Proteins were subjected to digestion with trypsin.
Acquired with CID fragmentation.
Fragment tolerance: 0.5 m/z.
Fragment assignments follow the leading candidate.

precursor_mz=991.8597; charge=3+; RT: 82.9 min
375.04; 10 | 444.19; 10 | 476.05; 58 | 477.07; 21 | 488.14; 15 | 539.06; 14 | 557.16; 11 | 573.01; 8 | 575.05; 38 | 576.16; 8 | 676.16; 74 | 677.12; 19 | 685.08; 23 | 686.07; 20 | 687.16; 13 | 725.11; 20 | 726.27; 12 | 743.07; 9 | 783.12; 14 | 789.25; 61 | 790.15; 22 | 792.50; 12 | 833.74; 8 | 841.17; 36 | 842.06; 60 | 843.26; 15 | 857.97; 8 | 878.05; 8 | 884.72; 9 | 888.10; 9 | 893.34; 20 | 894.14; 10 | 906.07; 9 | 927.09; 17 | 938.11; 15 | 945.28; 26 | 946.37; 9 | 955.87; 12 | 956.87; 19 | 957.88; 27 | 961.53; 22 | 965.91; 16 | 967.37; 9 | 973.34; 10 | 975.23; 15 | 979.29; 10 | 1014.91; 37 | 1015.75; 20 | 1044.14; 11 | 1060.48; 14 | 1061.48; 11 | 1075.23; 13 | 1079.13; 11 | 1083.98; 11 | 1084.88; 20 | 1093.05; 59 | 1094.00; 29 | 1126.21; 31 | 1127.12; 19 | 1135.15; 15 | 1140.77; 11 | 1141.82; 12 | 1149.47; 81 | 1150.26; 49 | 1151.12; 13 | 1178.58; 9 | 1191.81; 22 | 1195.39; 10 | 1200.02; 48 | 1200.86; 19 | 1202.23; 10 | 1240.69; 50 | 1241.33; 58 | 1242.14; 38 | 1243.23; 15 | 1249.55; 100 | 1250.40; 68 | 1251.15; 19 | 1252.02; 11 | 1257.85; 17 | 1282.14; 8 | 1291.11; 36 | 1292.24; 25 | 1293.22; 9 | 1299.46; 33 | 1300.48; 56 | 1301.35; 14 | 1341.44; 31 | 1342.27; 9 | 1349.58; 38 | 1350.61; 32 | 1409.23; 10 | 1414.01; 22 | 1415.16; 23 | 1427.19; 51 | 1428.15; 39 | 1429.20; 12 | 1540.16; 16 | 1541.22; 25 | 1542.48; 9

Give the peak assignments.
y3 or b3 = 375.04, y4 = 476.05, y4+i = 477.07, b4 = 488.14, y5-H2O or a5 = 557.16, y5 = 575.05, y5+i = 576.16, y6 = 676.16, y6+i = 677.12, y7 = 789.25, y7+i = 790.15, b15²⁺ = 792.50, b16²⁺ = 842.06, b17²⁺ = 893.34, y9 = 945.28, y9+i = 946.37, b19²⁺ = 1014.91, y10 = 1060.48, y10+i = 1061.48, b21²⁺ = 1093.05, b10 = 1126.21, b10+i = 1127.12, b22²⁺ = 1149.47, b23²⁺ = 1200.02, b24-H2O²⁺ = 1240.69, b11 = 1241.33, b11+i = 1242.14, b24²⁺ = 1249.55, y25²⁺ or b25²⁺ = 1300.48, y26²⁺ or b26²⁺ = 1349.58, b27²⁺ or y27-H2O²⁺ = 1414.01

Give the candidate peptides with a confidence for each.
KFVLPENANIDAISAVCQDGVLTVTVEK [99%]